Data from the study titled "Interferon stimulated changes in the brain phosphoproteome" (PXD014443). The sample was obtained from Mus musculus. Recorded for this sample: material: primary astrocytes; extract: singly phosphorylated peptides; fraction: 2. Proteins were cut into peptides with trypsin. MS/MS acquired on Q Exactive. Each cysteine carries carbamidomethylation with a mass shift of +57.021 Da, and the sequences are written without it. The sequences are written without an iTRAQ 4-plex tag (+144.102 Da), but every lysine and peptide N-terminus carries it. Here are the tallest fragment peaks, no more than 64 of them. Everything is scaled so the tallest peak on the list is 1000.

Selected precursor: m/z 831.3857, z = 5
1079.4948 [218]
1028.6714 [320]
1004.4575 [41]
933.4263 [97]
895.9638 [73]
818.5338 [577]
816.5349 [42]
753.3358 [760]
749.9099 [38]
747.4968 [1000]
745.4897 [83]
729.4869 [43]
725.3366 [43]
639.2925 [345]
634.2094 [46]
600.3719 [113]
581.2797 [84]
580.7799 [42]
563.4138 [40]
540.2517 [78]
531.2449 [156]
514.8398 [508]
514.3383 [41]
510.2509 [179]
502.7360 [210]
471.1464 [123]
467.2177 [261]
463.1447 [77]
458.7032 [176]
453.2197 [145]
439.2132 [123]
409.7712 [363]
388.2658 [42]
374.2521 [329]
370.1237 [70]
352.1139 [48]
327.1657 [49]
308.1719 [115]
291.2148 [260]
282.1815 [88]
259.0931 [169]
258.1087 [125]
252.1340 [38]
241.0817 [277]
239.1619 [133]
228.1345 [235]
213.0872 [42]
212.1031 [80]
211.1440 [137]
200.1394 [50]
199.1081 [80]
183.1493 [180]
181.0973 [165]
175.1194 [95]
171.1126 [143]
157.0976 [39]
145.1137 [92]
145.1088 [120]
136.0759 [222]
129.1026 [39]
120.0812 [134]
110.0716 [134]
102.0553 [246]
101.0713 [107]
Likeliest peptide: YMAENPTAGVVQEEEEDNLEYDS[Phospho]DGNPIAPSKK picked at isotope +1 (50%); else YMAENPT[Phospho]AGVVQEEEEDNLEYDSDGNPIAPSKK picked at isotope +1 (20%); else YMAENPTAGVVQEEEEDN[Deamidated]LEYDS[Phospho]DGNPIAPSKK (10%)
Source protein: ATP-dependent RNA helicase DDX42 (Ddx42, Q810A7)
Location: 163-195
Species: Mus musculus
Identified fragments (best match): {"y1+": 291.21, "y2+": 563.41, "y4+": 747.50, "y4++": 374.25, "y5+": 818.53, "y5++": 409.77, "y7+": 1028.67, "y7++": 514.84, "y9++": 600.37, "b1+": 308.17, "b2+": 439.21, "b3+": 510.25, "b4+": 639.29, "b5+": 753.34, "b9+": 1079.49, "y4-H2O+": 729.49, "y12-H3PO4++": 749.91, "y14-H3PO4++": 895.96, "b7-H2O+": 933.43, "b8-H2O+": 1004.46, "a5+": 725.34, "int(GV-CO)": 129.10, "int(GV)": 157.10, "int(PT-CO)": 171.11, "int(PT-H2O)": 181.10, "int(PI-CO)": 183.15, "int(PT)": 199.11, "int(VQ-CO)": 200.14, "int(PI)": 211.14, "int(NP)": 212.10, "int(VQ)": 228.13, "int(EE-H2O)": 241.08, "int(QE)": 258.11, "int(EE)": 259.09, "int(PIA)": 282.18, "int(PTAG)": 327.17, "immonium Q": 101.07, "immonium E": 102.06, "immonium Y": 136.08, "cleaved tag": 145.11}